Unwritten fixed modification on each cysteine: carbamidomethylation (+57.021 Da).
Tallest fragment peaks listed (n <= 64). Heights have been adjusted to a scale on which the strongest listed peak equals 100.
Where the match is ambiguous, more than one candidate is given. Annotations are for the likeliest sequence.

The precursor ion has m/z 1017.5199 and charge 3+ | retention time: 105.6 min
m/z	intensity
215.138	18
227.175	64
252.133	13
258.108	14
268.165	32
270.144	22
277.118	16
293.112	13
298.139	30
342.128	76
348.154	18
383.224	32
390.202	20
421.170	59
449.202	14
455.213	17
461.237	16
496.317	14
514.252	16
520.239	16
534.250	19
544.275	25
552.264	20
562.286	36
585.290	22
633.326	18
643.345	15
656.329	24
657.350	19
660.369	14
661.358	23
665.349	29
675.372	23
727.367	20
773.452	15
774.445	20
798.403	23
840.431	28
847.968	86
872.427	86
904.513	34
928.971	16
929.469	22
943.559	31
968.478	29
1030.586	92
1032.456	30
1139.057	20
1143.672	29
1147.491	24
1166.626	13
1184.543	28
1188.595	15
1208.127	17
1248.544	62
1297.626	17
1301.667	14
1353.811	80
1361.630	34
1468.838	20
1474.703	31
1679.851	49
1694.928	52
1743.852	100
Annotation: y4 (514.252), y5 +A (585.290), y6 +A (656.329), y7 +A (727.367), y8 +A (798.403), y10 +SM[+15.9949] (1032.456), y11 +D (1147.491), y12 +T (1248.544), y13 +I (1361.630), y14 +L (1474.703), y17 +PAT (1743.852), y17^2+ (872.427), y18^2+ +I (928.971), y21^2+ +YEQ (1139.057), y22^2+ +V (1188.595), b2 +LT (215.138), b5 +AFE (562.286), b6 +L (675.372), b7 +V (774.445), y10-CH4SO (968.478), y12-CH4SO (1184.543), y13-CH4SO (1297.626), y17-CH4SO (1679.851), y17-CH4SO^2+ (840.431), b3-H2O (268.165), b5-H2O (544.275), b6-H2O (657.350), internal-PAT-H2O (252.133), internal-PAT (270.144), internal-AFE (348.154), internal-FEL (390.202), internal-YEQ (421.170), internal-TAFE (449.202), internal-AFEL (461.237), internal-VYEQ (520.239), y18^2+ 13C (929.469)
Rank 1: LTAFELVYEQIPATLITDSM[+15.9949]AAAAMAHR (0.99)
Mods: oxidation on M20
Mass error: +4.1 ppm
Explained intensity: 54%
Cleavages seen: 16 of 27
Protein match: Methylthioribose-1-phosphate isomerase (Mri1, Q9CQT1)
Precursor neutral mass: 3049.538 Da
Residues whose order the peaks leave open: L1-T2, A3-E5, Y8-Q10, P12-T14, S19-M20, M25-R28
Probable second peptide in the scan: LLLPEDPLISGLLNSQALK (2+), giving b2 (227.175), y6 (660.369), y7 (773.452), y9 (943.559), y10 (1030.586), y11 (1143.672), y13 (1353.811), y14 (1468.838), y16 (1694.928)

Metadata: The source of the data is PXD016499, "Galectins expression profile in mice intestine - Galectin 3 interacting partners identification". The sample is from Mus musculus. Conditions of this sample: strain: C57BL/6; material: jejunum enterocytes. The peptides result from digestion with trypsin. Fragmentation method: HCD.